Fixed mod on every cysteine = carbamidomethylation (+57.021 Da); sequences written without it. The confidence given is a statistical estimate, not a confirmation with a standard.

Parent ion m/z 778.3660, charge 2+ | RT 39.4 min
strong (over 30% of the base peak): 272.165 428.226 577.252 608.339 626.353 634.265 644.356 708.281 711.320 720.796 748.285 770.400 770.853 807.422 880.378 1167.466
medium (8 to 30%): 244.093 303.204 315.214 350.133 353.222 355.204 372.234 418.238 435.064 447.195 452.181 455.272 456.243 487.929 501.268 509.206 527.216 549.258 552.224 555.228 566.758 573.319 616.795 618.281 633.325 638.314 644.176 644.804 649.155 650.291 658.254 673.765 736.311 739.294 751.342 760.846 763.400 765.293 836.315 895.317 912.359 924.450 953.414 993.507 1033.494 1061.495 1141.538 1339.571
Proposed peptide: SALVTTAYDVENSGE (0.55)
Measured neutral mass: 1554.717 Da
Explained peaks:
y6: 634.265
y8: 912.359
b3: 272.165
b6: 573.319
b7: 644.356
b8: 807.422
y8-17: 895.317
y11-18: 1167.466
b4-18: 353.222
b7-18: 626.353
internal AYD: 350.133

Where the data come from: Sample source (organism): Arabidopsis thaliana. Experimental condition: material: flower buds; treatment: pull-down with RFP-Trap; extract: formaldehyde cross-linked RFP-Trap immunoprecipitate. The protein sample was treated with trypsin for digestion. Source instrument: timsTOF Pro 2.